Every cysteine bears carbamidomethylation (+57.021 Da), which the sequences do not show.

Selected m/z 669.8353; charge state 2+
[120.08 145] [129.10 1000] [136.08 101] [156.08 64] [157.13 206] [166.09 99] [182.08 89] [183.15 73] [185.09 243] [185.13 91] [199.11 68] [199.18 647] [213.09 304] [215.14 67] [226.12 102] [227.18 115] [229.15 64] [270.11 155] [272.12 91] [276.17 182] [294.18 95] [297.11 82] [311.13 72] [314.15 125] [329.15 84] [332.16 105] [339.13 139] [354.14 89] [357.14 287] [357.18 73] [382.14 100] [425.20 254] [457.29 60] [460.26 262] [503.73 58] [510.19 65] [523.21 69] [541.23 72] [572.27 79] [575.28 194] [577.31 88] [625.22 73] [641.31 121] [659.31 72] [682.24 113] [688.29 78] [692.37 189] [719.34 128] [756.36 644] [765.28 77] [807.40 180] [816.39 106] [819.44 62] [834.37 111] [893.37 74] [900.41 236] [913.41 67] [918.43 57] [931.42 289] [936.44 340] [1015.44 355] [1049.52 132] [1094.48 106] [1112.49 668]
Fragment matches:
ion	m/z
y1 +Y	182.08
y2 +D	297.11
y3 +K	425.20
y4 +F	572.27
y5 +S	659.31
y6 +P	756.36
y8 +GS	900.41
y9 +D	1015.44
y10 +P	1112.49
b2 +LL	227.18
y10-H2O	1094.48
a2	199.18
internal PDG	270.11
internal SPS	272.12
internal PSF-H2O	314.15
internal GSPS	329.15
internal PSF	332.16
internal PDGS	357.14
internal PSFK	460.26
internal PDGSPS	541.23
internal PSFKD	575.28
imm F	120.08
imm Y	136.08
Interpretation: LLPDGSPSFKDY (99%)
Modifications: none; Molecular formula: C62H91N13O20; Calculated monoisotopic mass: 1337.6503 Da; Precursor mass error: +4.3 ppm; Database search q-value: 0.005; Protein: RRM domain-containing protein (hrpl-1, Q95QR5); Protein positions: 393-404; Neutral mass: 1337.656 Da; Order not shown by the fragments: G5-S6

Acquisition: Taxonomy: Caenorhabditis elegans. Protease: chymotrypsin.